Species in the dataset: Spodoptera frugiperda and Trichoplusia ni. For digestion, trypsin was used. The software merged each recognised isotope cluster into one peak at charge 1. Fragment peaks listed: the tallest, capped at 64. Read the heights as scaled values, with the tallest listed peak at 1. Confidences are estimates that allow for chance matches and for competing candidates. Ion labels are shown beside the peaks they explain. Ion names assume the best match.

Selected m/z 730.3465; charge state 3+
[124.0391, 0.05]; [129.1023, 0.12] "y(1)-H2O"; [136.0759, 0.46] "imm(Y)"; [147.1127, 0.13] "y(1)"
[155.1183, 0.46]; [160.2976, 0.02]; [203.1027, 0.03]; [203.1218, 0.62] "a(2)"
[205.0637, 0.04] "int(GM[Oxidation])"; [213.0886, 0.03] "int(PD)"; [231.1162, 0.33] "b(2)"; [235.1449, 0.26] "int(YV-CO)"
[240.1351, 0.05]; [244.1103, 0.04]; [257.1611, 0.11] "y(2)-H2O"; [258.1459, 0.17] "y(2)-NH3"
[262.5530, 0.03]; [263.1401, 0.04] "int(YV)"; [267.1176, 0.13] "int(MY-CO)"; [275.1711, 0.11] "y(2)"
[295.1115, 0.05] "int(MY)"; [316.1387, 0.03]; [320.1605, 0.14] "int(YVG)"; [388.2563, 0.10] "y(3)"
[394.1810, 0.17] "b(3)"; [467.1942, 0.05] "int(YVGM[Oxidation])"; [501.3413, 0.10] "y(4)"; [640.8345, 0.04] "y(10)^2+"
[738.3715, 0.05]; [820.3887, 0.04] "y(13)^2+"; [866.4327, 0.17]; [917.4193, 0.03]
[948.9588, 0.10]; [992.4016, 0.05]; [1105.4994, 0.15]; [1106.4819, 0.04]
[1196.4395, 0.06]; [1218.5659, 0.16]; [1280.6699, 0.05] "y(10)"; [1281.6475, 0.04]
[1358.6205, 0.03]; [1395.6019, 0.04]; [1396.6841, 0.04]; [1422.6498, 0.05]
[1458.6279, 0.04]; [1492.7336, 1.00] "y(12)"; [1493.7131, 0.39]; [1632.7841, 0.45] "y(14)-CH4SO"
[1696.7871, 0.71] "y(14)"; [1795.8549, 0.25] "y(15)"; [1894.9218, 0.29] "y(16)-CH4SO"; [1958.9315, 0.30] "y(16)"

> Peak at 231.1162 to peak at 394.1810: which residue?
That is a gap of 163.0648, so it matches tyrosine (Y) (residue mass 163.0633).

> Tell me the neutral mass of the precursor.
Evaluating 3 × (m/z − 1.00728) gives 2188.018 Da.

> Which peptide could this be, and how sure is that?
VMYVGM[Oxidation]PDTEDRYDILQK 99%